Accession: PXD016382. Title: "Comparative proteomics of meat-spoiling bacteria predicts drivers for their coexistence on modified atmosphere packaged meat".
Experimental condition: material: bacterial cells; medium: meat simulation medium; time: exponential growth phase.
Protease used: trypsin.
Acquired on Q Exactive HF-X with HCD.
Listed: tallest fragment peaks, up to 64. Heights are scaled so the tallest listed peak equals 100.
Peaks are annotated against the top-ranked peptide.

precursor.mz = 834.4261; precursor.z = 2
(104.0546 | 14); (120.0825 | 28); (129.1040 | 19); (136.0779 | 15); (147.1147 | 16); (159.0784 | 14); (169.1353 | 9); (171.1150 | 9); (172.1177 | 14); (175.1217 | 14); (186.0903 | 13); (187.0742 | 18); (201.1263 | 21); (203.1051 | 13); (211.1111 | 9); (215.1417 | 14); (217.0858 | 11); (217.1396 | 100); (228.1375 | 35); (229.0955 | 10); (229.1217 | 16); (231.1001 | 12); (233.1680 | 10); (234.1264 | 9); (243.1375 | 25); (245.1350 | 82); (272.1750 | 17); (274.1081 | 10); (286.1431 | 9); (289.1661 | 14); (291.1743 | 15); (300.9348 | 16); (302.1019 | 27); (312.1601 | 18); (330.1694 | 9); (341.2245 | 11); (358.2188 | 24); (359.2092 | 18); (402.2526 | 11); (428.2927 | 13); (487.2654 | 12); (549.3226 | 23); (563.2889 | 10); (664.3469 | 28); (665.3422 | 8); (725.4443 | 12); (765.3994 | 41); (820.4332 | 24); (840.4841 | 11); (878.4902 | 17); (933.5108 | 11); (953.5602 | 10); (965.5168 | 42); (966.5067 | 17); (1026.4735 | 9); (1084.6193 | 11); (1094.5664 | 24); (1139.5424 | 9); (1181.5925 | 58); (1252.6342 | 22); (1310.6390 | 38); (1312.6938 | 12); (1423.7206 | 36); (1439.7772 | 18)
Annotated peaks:
175.1217  y1 +R
289.1661  y2 +N
402.2526  y3 +L
549.3226  y4 +F
664.3469  y5 +D
765.3994  y6 +T
878.4902  y7 +L
965.5168  y8 +S
1094.5664  y9 +E
1181.5925  y10 +S
1310.6390  y11 +E
1423.7206  y12 +L
245.1350  b2 +MI
358.2188  b3 +L
487.2654  b4 +E
217.1396  a2
201.1263  internal SL
215.1417  internal LT
217.0858  internal ES
228.1375  internal LN
243.1375  internal LE
312.1601  internal LES-H2O
330.1694  internal LES
104.0546  imm(M)
120.0825  imm(F)
Match: MILESESLTDFLNR - 99%
Monoisotopic mass: 1666.8236 Da | Precursor error: +8.4 ppm | Intensity explained: 58% | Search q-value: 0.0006 | Protein: 3D domain-containing protein (RAK27_02780, A0AAW9JVB1) | Observed mass: 1666.838 Da | Specificity: one end was not made by the enzyme | Residues the ladder does not order: M1-I2